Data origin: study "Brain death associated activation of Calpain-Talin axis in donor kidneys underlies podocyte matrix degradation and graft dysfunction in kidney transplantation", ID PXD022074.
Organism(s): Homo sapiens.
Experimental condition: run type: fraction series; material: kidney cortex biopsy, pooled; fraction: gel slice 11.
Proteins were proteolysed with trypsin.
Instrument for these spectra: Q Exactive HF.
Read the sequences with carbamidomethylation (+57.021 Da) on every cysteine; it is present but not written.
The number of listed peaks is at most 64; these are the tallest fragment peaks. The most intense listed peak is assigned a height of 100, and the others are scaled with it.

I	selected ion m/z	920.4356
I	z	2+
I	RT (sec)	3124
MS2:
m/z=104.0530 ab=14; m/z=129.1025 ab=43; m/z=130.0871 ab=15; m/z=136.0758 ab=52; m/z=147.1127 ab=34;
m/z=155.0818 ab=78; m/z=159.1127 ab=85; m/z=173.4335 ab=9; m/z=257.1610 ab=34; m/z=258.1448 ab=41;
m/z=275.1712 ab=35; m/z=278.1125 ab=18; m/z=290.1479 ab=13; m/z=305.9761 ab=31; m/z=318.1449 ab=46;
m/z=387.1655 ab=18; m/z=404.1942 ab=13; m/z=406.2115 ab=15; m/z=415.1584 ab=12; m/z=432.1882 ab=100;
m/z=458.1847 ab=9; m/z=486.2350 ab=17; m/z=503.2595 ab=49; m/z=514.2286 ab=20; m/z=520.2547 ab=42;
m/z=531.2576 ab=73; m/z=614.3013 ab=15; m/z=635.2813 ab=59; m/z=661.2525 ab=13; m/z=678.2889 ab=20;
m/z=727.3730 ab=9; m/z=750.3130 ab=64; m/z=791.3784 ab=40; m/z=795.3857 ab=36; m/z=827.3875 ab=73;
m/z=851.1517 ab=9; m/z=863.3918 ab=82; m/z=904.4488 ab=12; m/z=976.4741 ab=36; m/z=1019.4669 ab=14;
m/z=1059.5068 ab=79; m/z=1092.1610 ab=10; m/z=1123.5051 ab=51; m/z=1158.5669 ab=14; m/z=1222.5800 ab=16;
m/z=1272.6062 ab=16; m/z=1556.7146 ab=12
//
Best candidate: SVPGYNVM(+15.99)ILDDNMQK, 99%
PTMs: oxidation on M8
Elemental formula: C78H126N20O27S2
Calculated monoisotopic mass: 1838.8543 Da
Matched intensity: 80%
Bond coverage: 12 of 15
Source protein: Acyl-CoA synthetase short-chain family member 3, mitochondrial (ACSS3, Q9H6R3)
Residues: 478-493
Species: Homo sapiens
Precursor neutral mass: 1838.857 Da
Order not fixed by the main ion series: S1-V2, G4-N6
Matched peaks:
* 104.0530 = imm M
* 129.1025 = y(1)-H2O
* 130.0871 = y(1)-NH3
* 136.0758 = imm Y
* 147.1127 = y(1)
* 155.0818 = int. PG
* 159.1127 = a(2)
* 257.1610 = y(2)-H2O
* 258.1448 = y(2)-NH3
* 275.1712 = y(2)
* 278.1125 = int. YN
* 318.1449 = int. PGY
* 406.2115 = y(3)
* 432.1882 = int. PGYN
* 458.1847 = int. LDDN
* 486.2350 = b(5)-H2O
* 520.2547 = y(4)
* 531.2576 = int. PGYNV
* 635.2813 = y(5)
* 678.2889 = int. PGYNVM(+15.99)
* 750.3130 = y(6)
* 795.3857 = y(14)-CH4SO^2
* 827.3875 = y(14)^2
* 863.3918 = y(7)
* 976.4741 = y(8)
* 1059.5068 = y(9)-CH4SO
* 1123.5051 = y(9)
* 1222.5800 = y(10)
* 1556.7146 = y(13)